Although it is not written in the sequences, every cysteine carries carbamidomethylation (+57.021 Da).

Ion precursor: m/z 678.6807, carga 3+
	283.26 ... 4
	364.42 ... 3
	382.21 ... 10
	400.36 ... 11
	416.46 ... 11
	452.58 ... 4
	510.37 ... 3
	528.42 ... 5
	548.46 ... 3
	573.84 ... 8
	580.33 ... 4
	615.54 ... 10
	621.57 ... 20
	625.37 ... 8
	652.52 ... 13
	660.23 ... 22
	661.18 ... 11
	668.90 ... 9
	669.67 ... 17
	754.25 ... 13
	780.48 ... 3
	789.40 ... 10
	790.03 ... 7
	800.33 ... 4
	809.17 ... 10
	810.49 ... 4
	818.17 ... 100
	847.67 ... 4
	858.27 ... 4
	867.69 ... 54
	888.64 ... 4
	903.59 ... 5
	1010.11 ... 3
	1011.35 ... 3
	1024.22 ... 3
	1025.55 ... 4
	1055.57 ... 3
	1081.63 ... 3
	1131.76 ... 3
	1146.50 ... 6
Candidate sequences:
1. GDKVGASASDGSVCVLDLRK | 0.90
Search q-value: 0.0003
Measured neutral mass: 2033.020 Da
Marked peaks:
416.46  y3
903.59  y7
452.58  y7^2
573.84  y10^2
754.25  y14^2
789.40  y15^2
818.17  y16^2
867.69  y17^2
621.57  y18^3
400.36  b4
528.42  b6
888.64  b10
1131.76  b13
780.48  y15-H2O^2
809.17  y16-H2O^2
283.26  b3-H2O
510.37  b6-H2O
615.54  b7 or y18-H2O^3

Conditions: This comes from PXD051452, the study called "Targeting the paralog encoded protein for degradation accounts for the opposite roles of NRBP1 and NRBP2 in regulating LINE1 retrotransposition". Material from Homo sapiens was analysed. The sample: strain: MCF-7; material: cells; extract: immunoprecipitate, in-gel trypsin digest. The digesting enzyme was trypsin. MS2 resolution: low (0.5 m/z tolerance).